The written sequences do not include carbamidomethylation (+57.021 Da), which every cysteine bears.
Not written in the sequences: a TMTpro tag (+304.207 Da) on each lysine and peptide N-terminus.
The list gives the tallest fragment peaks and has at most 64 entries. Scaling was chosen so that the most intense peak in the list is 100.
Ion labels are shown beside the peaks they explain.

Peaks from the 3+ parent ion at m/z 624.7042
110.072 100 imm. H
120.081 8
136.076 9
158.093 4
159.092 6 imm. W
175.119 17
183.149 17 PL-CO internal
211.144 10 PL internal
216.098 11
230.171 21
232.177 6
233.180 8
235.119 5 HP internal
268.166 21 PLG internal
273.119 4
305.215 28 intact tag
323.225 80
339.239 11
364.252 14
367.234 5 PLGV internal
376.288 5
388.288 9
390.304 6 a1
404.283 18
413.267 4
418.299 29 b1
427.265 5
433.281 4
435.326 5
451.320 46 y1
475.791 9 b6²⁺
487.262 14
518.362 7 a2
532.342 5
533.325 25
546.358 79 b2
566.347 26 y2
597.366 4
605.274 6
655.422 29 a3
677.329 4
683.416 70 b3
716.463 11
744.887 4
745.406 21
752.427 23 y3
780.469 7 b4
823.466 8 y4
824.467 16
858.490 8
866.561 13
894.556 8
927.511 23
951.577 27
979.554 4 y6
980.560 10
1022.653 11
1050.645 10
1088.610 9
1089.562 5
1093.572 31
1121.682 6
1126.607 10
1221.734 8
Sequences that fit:
1. LQHPLGVAWDK, probability 0.99
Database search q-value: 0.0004
Protein: NHL repeat-containing protein 2-like (LOC103050836, A0A9F2RBU9)
Position in protein: 115-125
Protein's organism: Python bivittatus
Neutral mass: 1871.091 Da
Residues the ladder does not order: none

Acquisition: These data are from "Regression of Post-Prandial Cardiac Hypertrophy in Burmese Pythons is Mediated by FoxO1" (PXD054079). The sample comes from Python bivittatus. Sample details: material: heart ventricle tissue; mixed: pooled feeding timepoints (TMT multiplex). Digestion of the proteins employed trypsin. Measured on Q Exactive HF-X. Multiply charged fragments may be listed at their singly charged m/z, since the data were charge-deconvoluted.